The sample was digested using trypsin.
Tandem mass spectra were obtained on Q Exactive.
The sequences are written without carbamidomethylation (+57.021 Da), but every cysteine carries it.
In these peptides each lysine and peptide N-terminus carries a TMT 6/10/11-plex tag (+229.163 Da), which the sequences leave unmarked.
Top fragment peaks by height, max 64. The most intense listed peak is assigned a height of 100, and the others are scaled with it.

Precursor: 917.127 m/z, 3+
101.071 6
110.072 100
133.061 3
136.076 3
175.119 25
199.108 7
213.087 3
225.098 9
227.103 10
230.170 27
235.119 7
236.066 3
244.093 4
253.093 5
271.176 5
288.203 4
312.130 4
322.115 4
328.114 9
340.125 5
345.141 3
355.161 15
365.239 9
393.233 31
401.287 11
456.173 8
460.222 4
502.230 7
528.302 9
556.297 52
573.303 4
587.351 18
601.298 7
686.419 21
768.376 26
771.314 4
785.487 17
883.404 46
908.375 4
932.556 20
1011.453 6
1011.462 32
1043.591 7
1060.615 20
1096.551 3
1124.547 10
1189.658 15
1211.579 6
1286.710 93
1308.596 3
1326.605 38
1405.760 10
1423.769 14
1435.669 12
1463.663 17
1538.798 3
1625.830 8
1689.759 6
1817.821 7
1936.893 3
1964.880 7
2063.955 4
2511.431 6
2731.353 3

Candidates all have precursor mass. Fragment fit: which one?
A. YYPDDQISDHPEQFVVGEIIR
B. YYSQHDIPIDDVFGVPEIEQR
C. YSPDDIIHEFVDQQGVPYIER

Best fit: A

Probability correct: 99%
What each peak is:
175.119 y1 +R
288.203 y2 +I
401.287 y3 +I
587.351 y5 +GE
686.419 y6 +V
785.487 y7 +V
932.556 y8 +F
1060.615 y9 +Q
1189.658 y10 +E
1286.710 y11 +P
1423.769 y12 +H
1538.798 y13 +D
1625.830 y14 +S
393.233 b1 +Y
556.297 b2 +Y
768.376 b4 +PD
883.404 b5 +D
1011.462 b6 +Q
1124.547 b7 +I
1211.579 b8 +S
1326.605 b9 +D
1463.663 b10 +H
1689.759 b12 +PE
1817.821 b13 +Q
1964.880 b14 +F
2063.955 b15 +V
271.176 y2-NH3
1043.591 y9-NH3
1405.760 y12-H2O
1308.596 b9-H2O
365.239 a1
528.302 a2
1096.551 a7
1435.669 a10
1936.893 a14
199.108 int. PE-CO
213.087 int. PD
225.098 int. DH-CO
227.103 int. PE
235.119 int. HP
244.093 int. DQ
253.093 int. DH
322.115 int. SDH-H2O
328.114 int. PDD
340.125 int. SDH
355.161 int. PEQ
456.173 int. PDDQ
502.230 int. PEQF
601.298 int. PEQFV
101.071 Q immonium
110.072 H immonium
136.076 Y immonium
230.170 intact tag